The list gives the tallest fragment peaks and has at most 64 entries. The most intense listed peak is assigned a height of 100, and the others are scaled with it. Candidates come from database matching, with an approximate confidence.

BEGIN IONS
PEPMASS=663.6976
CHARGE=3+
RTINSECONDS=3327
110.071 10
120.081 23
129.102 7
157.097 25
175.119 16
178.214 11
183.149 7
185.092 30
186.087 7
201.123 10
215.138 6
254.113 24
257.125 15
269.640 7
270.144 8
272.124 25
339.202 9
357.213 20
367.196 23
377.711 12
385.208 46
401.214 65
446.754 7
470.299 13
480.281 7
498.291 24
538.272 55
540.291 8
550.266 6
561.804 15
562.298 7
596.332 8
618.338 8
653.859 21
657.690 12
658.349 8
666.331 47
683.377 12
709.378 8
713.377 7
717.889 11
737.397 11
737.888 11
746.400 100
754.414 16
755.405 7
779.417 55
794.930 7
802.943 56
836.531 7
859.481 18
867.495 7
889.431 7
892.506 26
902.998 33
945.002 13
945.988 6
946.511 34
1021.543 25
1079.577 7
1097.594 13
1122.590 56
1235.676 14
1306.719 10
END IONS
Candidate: PSSLIGQALTEILQHPER
P(correct): 99%
PTMs: none
Calculated monoisotopic mass: 1988.0691 Da
Mass error: +0.9 ppm
Intensity explained: 87%
Cleavages seen: 16 of 17
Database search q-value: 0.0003
Order not fixed by the main ion series: P16-E17
Annotated peaks: imm H at 110.071, a2 at 157.097, y1 at 175.119, b2 at 185.092, GQ internal at 186.087, SL internal at 201.123, LT internal at 215.138, b3-H2O at 254.113, GQA internal at 257.125, y4^2 at 269.640, b3 at 272.124, a4 at 357.213, b4-H2O at 367.196, b4 at 385.208, y3 at 401.214, y7^2 at 446.754, a5 at 470.299, b5-H2O at 480.281, b5 at 498.291, y4 at 538.272, y9^2 at 561.804, y9^2 iso1 at 562.298, y10^2 at 618.338, y11^2 at 653.859, p-H2O^3 at 657.690, y5 at 666.331, b7 at 683.377, y12-NH3^2 at 709.378, y12^2 at 717.889, y13-NH3^2 at 737.888, y13^2 at 746.400, b8 at 754.414, b8 iso1 at 755.405, y6 at 779.417, b15^2 at 794.930, y14^2 at 802.943, y15^2 at 859.481, b9 at 867.495, y7 at 892.506, y16^2 at 902.998, y17^2 at 946.511, y8 at 1021.543, b11-H2O at 1079.577, b11 at 1097.594, y9 at 1122.590, y10 at 1235.676, y11 at 1306.719

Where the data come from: Instrument: Orbitrap Fusion ETD; fragmentation: HCD. Source: synthetic peptides.